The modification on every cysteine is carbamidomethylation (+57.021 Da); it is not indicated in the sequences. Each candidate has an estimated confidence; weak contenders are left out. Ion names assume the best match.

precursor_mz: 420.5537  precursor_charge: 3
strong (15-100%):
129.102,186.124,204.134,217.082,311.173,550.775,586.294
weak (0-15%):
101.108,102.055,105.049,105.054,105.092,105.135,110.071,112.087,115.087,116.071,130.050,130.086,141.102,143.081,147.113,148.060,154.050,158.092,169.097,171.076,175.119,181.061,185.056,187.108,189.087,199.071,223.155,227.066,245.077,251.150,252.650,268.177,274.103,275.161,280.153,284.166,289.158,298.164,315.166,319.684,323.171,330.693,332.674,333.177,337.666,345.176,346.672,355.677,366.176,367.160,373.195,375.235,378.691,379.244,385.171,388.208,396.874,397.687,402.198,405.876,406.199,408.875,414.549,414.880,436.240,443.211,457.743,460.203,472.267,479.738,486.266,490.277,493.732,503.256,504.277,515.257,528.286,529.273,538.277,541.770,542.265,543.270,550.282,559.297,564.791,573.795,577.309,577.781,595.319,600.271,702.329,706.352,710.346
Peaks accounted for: 175.119 (y1 +R), 375.235 (y3 +TV), 504.277 (y4 +E), 330.693 (y5++ +R), 388.208 (y6++ +D), 373.195 (y9+++ +ADR), 396.874 (y10+++ +A), 143.081 (b2 +AA), 600.271 (b6), 378.691 (b7++ +R), 443.211 (b8++ +E), 493.732 (b9++ +T), 543.270 (b10++ +V), 158.092 (y1-NH3), 486.266 (y4-H2O), 457.743 (y7-NH3++), 515.257 (y8-NH3++), 550.282 (y9-H2O++), 550.775 (y9-NH3++), 586.294 (y10-NH3++), 115.087 (a2), 186.124 (a3), 414.549 (precursor-H2O+++), 414.880 (precursor-NH3+++), 102.055 (E immonium), 112.087 (R-NH3 immonium)
Assignment: AAADRDRETVR
Probability correct: 99%
Modified residues: none; Chemical formula: C49H86N20O19; Error: +1.2 ppm; Matched intensity: 31%; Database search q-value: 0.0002; Protein: Atypical kinase COQ8A, mitochondrial (COQ8A, Q8NI60); Protein positions: 528-538; Protein's organism: Homo sapiens; Observed mass: 1258.639 Da; Order not shown by the fragments: A3-R5

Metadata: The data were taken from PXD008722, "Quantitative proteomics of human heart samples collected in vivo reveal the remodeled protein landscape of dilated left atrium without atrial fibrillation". The analysed material came from Homo sapiens. Sample details: material: right atrium biopsy; clinical group: mitral valve regurgitation; fraction: 5. Protease for the digest: trypsin. The measurements used Q Exactive as the mass spectrometer and HCD for fragmentation.